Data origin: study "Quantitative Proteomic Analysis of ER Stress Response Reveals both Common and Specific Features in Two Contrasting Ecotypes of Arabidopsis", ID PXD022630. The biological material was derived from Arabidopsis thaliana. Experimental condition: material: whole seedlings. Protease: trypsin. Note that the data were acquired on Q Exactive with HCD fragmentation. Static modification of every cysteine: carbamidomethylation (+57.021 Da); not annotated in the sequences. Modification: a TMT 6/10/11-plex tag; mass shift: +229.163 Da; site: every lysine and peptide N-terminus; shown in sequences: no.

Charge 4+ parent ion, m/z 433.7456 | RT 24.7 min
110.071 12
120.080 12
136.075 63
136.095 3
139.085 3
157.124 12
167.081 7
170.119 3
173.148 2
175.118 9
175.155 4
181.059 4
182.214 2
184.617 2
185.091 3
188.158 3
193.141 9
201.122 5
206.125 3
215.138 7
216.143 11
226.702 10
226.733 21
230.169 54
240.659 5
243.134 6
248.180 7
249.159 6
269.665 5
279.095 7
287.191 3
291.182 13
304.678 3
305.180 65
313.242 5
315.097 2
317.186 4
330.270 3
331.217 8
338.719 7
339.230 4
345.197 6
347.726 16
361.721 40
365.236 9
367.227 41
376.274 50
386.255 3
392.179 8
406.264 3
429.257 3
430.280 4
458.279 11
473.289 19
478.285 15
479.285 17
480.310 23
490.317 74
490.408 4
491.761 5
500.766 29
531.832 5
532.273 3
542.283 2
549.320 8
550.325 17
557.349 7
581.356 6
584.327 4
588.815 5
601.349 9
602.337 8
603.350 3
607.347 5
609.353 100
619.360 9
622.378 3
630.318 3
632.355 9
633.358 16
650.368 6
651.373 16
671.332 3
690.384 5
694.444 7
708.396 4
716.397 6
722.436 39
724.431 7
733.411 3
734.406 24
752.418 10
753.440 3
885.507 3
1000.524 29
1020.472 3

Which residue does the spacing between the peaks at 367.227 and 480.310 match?
Observed 113.083, residue mass 113.084, matched to leucine or isoleucine (L/I).

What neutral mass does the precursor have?
It is 1730.953 Da, since (m/z − 1.00728) × 4 gives that value.

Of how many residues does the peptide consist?
Length: 10 residues.

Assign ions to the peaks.
y1 +K at 376.274; y2 +N at 490.317; y3 +E at 619.360; b1 +H at 367.227; b2 +I at 480.310; b2^2 at 240.659; b3 +E at 609.353; b3^2 at 305.180; b4 +I at 722.436; b4^2 at 361.721; b5 +Y at 885.507; b6 +D at 1000.524; b6^2 at 500.766; y2-NH3 at 473.289; y3-H2O at 601.349; y3-NH3 at 602.337; b6-H2O^2 at 491.761; a1 at 339.230; a3 at 581.356; a4 at 694.444; int(IE-CO) at 215.138; int(IE) at 243.134; int(YD) at 279.095; int(IYD) at 392.179; Imm-H at 110.071; Imm-Y at 136.075; intact tag at 230.169; y3-NH3 iso1 at 603.350

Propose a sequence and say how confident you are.
HIEIYDLENK (0.99)